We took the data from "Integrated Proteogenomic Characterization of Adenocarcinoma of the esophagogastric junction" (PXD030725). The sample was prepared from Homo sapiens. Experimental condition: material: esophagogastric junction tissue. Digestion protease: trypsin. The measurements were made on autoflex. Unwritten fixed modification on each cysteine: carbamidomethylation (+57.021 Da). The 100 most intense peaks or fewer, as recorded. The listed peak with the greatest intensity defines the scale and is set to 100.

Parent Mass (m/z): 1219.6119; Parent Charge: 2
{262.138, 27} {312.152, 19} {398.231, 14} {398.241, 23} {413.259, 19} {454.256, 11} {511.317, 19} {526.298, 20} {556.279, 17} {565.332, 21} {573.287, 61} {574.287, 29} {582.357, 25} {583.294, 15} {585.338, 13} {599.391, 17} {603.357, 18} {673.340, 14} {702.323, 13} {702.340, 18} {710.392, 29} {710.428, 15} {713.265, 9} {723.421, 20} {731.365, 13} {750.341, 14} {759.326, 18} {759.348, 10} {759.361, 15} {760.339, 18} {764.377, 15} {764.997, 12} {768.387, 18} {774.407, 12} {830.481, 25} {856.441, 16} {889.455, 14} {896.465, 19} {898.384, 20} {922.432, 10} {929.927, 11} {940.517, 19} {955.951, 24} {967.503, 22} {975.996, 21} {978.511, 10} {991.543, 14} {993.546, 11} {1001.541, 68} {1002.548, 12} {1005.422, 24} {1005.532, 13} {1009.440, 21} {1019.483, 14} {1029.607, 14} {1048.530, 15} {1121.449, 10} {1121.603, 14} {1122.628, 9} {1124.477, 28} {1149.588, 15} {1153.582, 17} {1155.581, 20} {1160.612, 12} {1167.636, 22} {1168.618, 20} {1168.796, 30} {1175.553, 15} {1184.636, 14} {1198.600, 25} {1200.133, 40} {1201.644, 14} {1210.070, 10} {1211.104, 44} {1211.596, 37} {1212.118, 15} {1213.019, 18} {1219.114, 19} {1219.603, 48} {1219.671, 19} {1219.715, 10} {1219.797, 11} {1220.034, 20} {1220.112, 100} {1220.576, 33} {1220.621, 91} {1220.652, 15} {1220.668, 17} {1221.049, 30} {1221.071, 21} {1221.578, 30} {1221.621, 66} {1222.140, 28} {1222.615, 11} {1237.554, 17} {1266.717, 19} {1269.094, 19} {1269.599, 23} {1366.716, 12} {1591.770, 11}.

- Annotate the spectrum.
  y(2) +DK 262.138
y(5) +PVD 573.287
y(6) +E 702.323
y(7) +G 759.348
y(8) +Y 922.432
y(9) +S 1009.440
y(10) +N[+0.9840] 1124.477
y(11) +L 1237.554
b(5) 511.317
b(6) +A 582.357
b(7) +Q 710.428
b(9) +YQ 1001.541
b(11) +SL 1201.644
y(17)-NH3++ 955.951
b(6)-NH3 565.332
b(8)-NH3 856.441
b(11)-NH3 1184.636
prec-NH3++ 1211.104
prec++ 1219.603
int(PVD) 312.152
int(NVLA) 398.241
y(5) isotope 574.287
b(9) isotope 1002.548
prec-NH3++ isotope 1211.596

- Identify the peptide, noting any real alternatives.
  INVLAAQYQSLLN[+0.9840]SYGEPVDDK, probability 0.98

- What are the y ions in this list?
  y2, y5, y6, y7, y8, y9, y10 and y11.